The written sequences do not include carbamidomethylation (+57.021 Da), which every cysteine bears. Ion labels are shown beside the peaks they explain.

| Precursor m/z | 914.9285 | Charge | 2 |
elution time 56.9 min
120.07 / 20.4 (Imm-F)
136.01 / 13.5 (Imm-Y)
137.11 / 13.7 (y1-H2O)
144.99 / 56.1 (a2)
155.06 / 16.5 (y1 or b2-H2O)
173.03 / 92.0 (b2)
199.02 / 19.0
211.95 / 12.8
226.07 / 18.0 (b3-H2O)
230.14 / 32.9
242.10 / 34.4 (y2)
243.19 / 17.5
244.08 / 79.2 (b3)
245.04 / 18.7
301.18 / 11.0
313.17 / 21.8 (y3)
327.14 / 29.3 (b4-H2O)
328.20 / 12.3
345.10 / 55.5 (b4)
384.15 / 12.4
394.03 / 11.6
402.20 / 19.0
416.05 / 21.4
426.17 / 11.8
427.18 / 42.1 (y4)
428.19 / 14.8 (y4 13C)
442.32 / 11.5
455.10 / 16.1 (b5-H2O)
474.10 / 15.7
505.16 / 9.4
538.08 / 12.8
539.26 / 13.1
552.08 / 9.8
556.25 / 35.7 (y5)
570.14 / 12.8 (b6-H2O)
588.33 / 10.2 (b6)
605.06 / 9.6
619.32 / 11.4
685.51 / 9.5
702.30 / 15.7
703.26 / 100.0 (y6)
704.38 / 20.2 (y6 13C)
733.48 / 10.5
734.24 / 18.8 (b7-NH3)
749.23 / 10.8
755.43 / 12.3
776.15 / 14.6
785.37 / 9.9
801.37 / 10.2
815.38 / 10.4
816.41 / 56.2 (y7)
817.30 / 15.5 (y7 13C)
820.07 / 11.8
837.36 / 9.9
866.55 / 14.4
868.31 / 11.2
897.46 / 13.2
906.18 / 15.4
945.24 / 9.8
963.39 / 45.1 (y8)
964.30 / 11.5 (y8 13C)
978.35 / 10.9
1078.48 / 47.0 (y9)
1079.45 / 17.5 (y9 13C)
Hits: {"TAATQDYDFIFENASK(+8)": "99%"}
Modifications: a heavy SILAC label on K16 | Backbone bonds with an ion: 12 of 15 | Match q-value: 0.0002 | From protein: U3 small nucleolar RNA-associated protein 10 (UTP10, P42945) | Protein positions: 39-54 | Protein's organism: Saccharomyces cerevisiae | Precursor neutral mass: 1827.842 Da

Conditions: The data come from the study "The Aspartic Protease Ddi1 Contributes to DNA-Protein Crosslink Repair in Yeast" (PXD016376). Taxonomy: Saccharomyces cerevisiae. Recorded for this sample: material: chromatin fraction. Digestion of the proteins employed trypsin. Instrument and fragmentation method: Orbitrap Fusion, HCD. MS2 resolution: low (0.5 m/z tolerance).